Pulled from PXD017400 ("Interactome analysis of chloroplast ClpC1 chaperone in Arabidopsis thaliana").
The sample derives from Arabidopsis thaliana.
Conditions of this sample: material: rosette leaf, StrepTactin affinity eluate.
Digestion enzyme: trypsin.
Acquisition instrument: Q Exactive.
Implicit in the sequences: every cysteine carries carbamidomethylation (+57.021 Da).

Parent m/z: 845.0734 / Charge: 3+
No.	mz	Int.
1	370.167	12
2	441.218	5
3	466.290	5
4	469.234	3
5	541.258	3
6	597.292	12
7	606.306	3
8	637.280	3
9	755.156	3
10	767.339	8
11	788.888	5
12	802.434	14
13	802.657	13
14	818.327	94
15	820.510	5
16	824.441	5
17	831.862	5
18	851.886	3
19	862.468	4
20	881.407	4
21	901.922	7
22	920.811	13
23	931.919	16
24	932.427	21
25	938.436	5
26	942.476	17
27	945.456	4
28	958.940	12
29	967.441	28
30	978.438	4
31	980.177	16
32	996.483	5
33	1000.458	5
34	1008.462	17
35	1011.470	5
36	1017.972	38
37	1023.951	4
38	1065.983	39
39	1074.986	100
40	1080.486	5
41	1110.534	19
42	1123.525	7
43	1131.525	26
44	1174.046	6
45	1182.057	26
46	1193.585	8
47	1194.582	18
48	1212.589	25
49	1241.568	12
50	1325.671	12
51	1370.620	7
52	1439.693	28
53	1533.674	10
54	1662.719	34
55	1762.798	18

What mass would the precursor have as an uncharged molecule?
2532.198 Da, calculated as (m/z − 1.00728) × 3.

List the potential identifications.
GITINTATVEYETENRHYAHVD, 99%

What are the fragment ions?
370.167 = y3; 767.339 = y12^2+; 831.862 = y13^2+; 881.407 = y14^2+; 931.919 = y15^2+; 932.427 = y15^2+ M+1; 967.441 = y16^2+; 1011.470 = y8; 1017.972 = y17^2+; 1065.983 = y18-H2O^2+; 1074.986 = y18^2+; 1131.525 = y19^2+; 1182.057 = y20^2+; 1241.568 = y10; 1370.620 = y11; 1533.674 = y12; 1662.719 = y13

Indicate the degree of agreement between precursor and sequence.
Error in ppm: +4.1 (calculated m/z 845.0700).

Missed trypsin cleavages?
1 missed, following R16.

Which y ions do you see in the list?
y3, y8, y10, y11, y12, y13, y14, y15, y16, y17, y18, y19 and y20.

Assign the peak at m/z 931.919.
For m/z 931.919, the assignment is y15^2+: the last 15 residues (TVEYETENRHYAHVD), charge 2+.